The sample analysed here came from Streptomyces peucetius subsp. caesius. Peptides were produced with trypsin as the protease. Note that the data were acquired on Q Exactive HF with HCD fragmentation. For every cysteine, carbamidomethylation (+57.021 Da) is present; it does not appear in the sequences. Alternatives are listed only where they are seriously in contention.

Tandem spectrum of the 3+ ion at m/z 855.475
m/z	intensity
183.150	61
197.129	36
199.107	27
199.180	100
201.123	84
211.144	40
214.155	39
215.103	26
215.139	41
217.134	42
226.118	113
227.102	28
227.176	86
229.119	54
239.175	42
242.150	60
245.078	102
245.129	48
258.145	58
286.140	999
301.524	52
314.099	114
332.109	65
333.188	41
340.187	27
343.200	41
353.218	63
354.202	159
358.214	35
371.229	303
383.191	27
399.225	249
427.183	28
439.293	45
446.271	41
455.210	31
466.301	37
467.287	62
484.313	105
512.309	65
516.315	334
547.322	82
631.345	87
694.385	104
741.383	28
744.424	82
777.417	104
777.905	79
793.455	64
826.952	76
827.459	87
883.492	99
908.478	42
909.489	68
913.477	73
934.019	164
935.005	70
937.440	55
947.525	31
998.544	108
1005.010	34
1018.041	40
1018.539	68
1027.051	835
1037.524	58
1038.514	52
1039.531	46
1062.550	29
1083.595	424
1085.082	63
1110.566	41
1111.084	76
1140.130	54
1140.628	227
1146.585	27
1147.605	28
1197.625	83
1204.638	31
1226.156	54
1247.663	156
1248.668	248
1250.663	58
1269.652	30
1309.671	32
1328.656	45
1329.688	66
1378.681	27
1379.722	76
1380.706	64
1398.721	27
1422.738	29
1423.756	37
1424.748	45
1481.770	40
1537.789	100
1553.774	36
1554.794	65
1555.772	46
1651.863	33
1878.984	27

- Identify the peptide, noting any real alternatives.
  #1 LGDLLGETLVRQEGPELLDLVER (confidence 99%)

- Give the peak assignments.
  516.315: y4; 631.345: y5; 744.424: y6; 1083.595: y9; 1140.628: y10; 1269.652: y11; 777.417: y13^2+; 826.952: y14^2+; 883.492: y15^2+; 934.019: y16^2+; 998.544: y17^2+; 1027.051: y18^2+; 1140.130: y20^2+; 1197.625: y21^2+; 1226.156: y22^2+; 286.140: b3; 399.225: b4; 512.309: b5; 1424.748: b13; 1481.770: b14; 1379.722: y12-H2O; 1380.706: y12-NH3; 1018.041: y18-H2O^2+; 1018.539: y18-NH3^2+; 258.145: a3; 371.229: a4; 484.313: a5; 197.129: TL-H2O internal; 199.107: PE-CO internal; 199.180: LL-CO internal; 201.123: DL-CO internal; 215.139: TL internal; 227.102: PE internal; 227.176: LL internal; 229.119: DL internal; 340.187: PEL internal; 827.459: y14^2+ isotope
Looks chimeric with: AVDESIPQPERDVDKPFLMPIEDVFTITGR/4 at m/z 854.44, with 333.188: y3; 446.271: y4; 547.322: y5; 694.385: y6; 793.455: y7; 908.478: y8; 1037.524: y9; 1247.663: y11